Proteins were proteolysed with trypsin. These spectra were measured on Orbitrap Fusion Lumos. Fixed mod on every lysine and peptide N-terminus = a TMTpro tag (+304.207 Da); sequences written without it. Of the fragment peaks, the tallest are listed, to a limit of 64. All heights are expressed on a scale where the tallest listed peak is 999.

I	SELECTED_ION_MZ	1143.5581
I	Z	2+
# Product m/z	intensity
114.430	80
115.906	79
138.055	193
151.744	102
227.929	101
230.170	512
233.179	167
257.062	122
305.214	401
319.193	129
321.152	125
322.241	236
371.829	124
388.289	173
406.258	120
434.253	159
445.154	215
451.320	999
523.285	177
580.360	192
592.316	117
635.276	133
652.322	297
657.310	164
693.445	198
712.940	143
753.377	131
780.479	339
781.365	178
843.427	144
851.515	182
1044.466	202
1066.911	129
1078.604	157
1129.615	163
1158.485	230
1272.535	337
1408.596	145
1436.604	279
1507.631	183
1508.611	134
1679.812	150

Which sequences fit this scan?
W[+31.9898]EEFDDNYASLEK (probable, 90%)

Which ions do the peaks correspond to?
305.214 [whole tag] | 451.320 [y1] | 523.285 [b1] | 580.360 [y2] | 652.322 [b2] | 693.445 [y3] | 753.377 [y10²⁺] | 780.479 [y4] | 781.365 [b3] | 851.515 [y5] | 1158.485 [b6] | 1272.535 [b7]